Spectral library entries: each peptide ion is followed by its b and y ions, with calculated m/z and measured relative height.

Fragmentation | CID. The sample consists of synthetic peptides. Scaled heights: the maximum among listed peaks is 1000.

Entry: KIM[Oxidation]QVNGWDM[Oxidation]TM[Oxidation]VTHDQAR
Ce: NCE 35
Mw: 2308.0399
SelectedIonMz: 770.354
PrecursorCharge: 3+
MZ: [313.654,374.215,487.250,489.242,537.753,611.271,616.349,626.300,668.805,727.348,730.392,742.323,761.824,790.335,826.417,847.357,896.891,960.920,968.424,973.452,1034.438,1067.971,1088.519,1090.980]
y: [30,91,61,91,30,121,61,121,61,1000,61,91,273,61,91,151,61,61,91,61,121,61,30,61]
annotation: ["y5++","y3","b8++","y4","y9++","y10++","b5","y5","b11++","y6","b6","b12++","y12++","y13++","y7","y14++","y15++","y16++","b16++","y8","y17++","b18++","b9","y18++"]

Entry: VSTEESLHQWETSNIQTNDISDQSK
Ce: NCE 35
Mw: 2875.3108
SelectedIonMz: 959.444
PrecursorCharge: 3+
MZ: [362.203,417.198,442.211,477.230,546.241,564.262,568.265,599.280,624.807,633.273,663.802,677.346,681.828,714.326,725.344,746.357,757.842,775.868,792.373,814.863,840.390,871.405,883.416,906.416,933.429,935.434,985.958,997.458,1007.464,1011.474,1042.980,1065.988,1100.493,1135.523,1157.035,1166.046,1197.553,1200.551,1230.567,1248.607,1258.065,1322.094,1326.596,1345.612,1362.650,1365.610,1389.128,1427.644,1449.682,1514.676,1550.729,1628.719,1741.803]
y: [40,10,10,60,30,310,70,30,30,20,40,120,50,80,60,20,60,120,120,140,60,1000,70,320,110,360,90,30,440,70,70,40,170,500,340,30,110,100,30,90,30,60,150,40,70,180,20,50,40,30,20,50,70]
annotation: ["y3","b4","b8++","y4","b5","y5","y10++","b10++","y11++","b6","b11++","y6","y12++","b12++","y13++","b7","b13++","y14++","y7","b14++","y15++","b15++","b8","y8","y16++","b16++","b17++","y17++","y9","b9","b18++","y18++","b19++","y10","b20++","y20++","b10","b21++","y21++","y11","b22++","b23++","b11","y23++","y12","b24++","y24++","b12","y13","b13","y14","b14","b15"]

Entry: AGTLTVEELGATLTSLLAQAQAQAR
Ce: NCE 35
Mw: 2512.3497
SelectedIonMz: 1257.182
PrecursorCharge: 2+
MZ: [374.215,445.252,543.314,573.310,644.347,672.356,736.415,772.406,800.444,801.399,843.443,914.483,956.527,971.504,986.029,1042.542,1069.611,1086.087,1142.629,1143.589,1156.643,1193.153,1221.664,1357.721,1370.775,1444.753,1471.823,1542.860,1599.881,1670.921,1712.965,1741.958,1842.008,1870.017,1941.054,1971.051]
y: [30,90,10,220,500,20,10,690,40,30,1000,150,690,70,20,60,290,80,30,80,500,80,120,90,310,20,390,190,480,120,80,120,40,100,120,20]
annotation: ["y3","y4","b6","y5","y6","b7","y14++","y7","y16++","b8","y8","b9","y9","b10","y19++","b11","y10","y21++","y22++","b12","y11","y23++","y24++","b14","y13","b15","y14","y15","y16","b17","y17","b18","y18","b19","b20","y19"]

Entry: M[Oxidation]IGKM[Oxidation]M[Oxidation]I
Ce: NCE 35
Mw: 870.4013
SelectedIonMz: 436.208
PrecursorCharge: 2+
MZ: [132.102,261.127,279.137,306.148,318.148,362.690,370.661,426.173,446.243,554.268,593.279,611.289,724.373,740.314]
y: [20,290,40,10,40,30,470,360,20,40,70,1000,40,100]
annotation: ["y1","b2","y2","y5++","b3","y6++","b6++","y3","b4","y4","b5","y5","y6","b6"]

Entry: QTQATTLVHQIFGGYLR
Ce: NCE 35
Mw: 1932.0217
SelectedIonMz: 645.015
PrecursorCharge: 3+
MZ: [230.114,356.692,358.172,413.235,429.209,451.266,490.762,508.288,530.257,545.793,554.791,565.309,595.327,611.333,651.870,702.393,712.378,713.378,744.389,752.917,788.436,825.462,843.457,852.465,879.962,902.989,953.520,1090.579]
y: [22,87,22,43,43,43,65,109,22,804,43,500,413,87,152,761,957,413,43,1000,696,587,109,717,43,43,261,43]
annotation: ["b2","y6++","b3","y7++","b4","y3","b9++","y4","b5","y9++","b10++","y5","y10++","b11++","y11++","y12++","y6","b13++","b7","y13++","y14++","y7","b8","y15++","b16++","y16++","y8","y9"]

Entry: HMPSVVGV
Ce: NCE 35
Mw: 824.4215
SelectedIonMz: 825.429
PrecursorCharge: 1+
MZ: [269.107,373.245,453.191,552.260,557.329,651.328,688.370,708.350]
y: [80,10,10,170,1000,530,140,110]
annotation: ["b2","y4","b4","b5","y6","b6","y7","b7"]

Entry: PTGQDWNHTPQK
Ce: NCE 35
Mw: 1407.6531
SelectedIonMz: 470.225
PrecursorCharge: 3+
MZ: [147.113,199.108,275.171,305.669,362.690,372.224,384.188,455.730,473.272,499.215,513.244,519.225,567.752,577.273,605.784,610.331,631.781,656.307,685.294,724.374,799.337,910.453,1037.443]
y: [40,90,10,30,30,130,40,370,10,240,60,100,30,20,960,70,200,1000,20,30,30,10,20]
annotation: ["y1","b2","y2","y5++","y6++","y3","b4","y7++","y4","b5","y8++","b9++","b10++","y9++","y10++","y5","b11++","y11++","b6","y6","b7","y7","b9"]